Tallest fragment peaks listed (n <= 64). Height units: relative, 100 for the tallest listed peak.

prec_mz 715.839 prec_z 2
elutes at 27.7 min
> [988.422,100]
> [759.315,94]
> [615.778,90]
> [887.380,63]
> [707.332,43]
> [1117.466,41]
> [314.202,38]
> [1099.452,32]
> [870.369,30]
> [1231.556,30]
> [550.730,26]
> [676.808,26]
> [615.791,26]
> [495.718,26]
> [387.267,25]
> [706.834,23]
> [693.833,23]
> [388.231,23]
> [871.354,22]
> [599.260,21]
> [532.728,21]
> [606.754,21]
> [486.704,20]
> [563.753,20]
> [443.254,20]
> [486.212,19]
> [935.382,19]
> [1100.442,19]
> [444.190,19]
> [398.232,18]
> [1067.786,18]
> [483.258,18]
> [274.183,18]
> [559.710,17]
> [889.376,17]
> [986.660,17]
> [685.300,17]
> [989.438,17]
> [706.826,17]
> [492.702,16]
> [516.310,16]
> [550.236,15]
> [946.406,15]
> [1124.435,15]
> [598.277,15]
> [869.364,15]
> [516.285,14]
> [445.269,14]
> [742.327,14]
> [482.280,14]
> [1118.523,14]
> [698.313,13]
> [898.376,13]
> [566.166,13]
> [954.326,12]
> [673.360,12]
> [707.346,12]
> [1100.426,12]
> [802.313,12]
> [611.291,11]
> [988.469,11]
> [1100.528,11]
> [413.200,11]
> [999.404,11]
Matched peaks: 274.18 (y2), 314.20 (b3), 388.23 (y3), 443.25 (b4), 444.19 (y6^2), 486.21 (y7-NH3^2), 516.29 (y4), 550.24 (y8-H2O^2), 550.73 (y8-NH3^2), 615.78 (y9^2), 706.83 (precursor-H2O^2), 707.33 (precursor-NH3^2), 759.32 (y5), 887.38 (y6), 898.38 (b7-NH3), 988.42 (y7), 1099.45 (y8-H2O), 1100.44 (y8-NH3), 1117.47 (y8)
Likeliest peptide: SLLETQY(+79.97)QNVR (0.99)
Mods: phosphorylation on Y7; Molecular formula: C58H96N17O23P; Explained intensity: 48%; Source protein: N-alpha-acetyltransferase 80 (NAA80, Q93015); Position in protein: 265-275; Taxon: Homo sapiens; Precursor neutral mass: 1429.663 Da

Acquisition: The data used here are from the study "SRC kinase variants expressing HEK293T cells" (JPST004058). The origin of the sample is Homo sapiens. Recorded for this sample: strain: HEK293T; material: cell lysate; extract: TiO2 phosphopeptide enrichment. The digest was prepared with trypsin.